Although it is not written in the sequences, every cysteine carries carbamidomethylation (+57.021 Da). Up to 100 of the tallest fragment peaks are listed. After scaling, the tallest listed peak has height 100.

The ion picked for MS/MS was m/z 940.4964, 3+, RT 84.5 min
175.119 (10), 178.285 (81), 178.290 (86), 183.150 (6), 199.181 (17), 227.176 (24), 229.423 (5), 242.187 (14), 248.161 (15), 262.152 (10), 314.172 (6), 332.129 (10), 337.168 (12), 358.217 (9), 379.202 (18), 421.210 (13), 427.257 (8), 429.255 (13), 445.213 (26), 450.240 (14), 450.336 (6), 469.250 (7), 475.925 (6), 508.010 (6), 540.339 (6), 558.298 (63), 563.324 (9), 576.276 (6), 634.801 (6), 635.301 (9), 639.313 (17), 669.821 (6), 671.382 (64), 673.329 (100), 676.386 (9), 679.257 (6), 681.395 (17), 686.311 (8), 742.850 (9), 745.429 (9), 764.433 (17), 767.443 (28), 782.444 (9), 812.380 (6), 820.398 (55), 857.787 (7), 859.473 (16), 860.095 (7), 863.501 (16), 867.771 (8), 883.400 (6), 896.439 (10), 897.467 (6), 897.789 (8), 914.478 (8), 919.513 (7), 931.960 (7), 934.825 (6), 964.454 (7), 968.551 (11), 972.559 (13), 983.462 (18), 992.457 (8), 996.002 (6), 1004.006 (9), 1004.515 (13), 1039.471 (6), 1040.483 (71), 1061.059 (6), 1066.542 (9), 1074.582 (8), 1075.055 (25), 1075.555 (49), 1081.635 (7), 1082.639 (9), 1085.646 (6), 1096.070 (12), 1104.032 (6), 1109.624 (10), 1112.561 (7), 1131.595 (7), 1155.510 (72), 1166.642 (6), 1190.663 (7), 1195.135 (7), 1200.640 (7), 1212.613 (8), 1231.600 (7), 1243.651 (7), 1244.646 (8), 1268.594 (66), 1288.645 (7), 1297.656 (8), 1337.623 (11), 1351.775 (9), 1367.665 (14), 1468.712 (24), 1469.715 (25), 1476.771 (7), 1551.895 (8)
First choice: IIMAEIPSLLGNVTVIN[+0.9840]GYFPQGESR, probability 99%
Calculated monoisotopic mass: 2818.4575 Da | Precursor mass error: +3.5 ppm | Bonds covered: 18 of 25 | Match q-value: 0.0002 | Source protein: Exodeoxyribonuclease III (xthA, P09030) | Location: 91-116 | Neutral mass: 2818.467 Da | Residues whose order the peaks leave open: P7-L9, G11-V13, Q22-E24
Matched peaks: 175.119 = y1; 262.152 = y2; 576.276 = y5; 673.329 = y6; 337.168 = y6^2; 820.398 = y7; 983.462 = y8; 1040.483 = y9; 1155.510 = y10; 1268.594 = y11; 634.801 = y11^2; 1367.665 = y12; 1468.712 = y13; 1075.055 = y20^2; 1131.595 = y21^2; 227.176 = b2; 358.217 = b3; 429.255 = b4; 558.298 = b5; 671.382 = b6; 968.551 = b9; 1081.635 = b10; 1351.775 = b13; 1551.895 = b15; 1066.542 = y20-NH3^2; 1288.645 = y24-NH3^2; 199.181 = a2; 934.825 = precursor-NH3^3; 314.172 = internal AEI; 332.129 = internal MAE; 445.213 = internal IMAE; 635.301 = y11^2 13C; 1075.555 = y20^2 13C; 1082.639 = b10 13C; 1469.715 = y13 13C

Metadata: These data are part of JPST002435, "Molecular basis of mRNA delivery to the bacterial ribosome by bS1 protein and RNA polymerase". Source species: Escherichia coli. Recorded for this sample: fraction: peptide SEC fraction 6. Enzyme: trypsin. The instrument was Orbitrap Fusion Lumos, and the fragmentation method was HCD.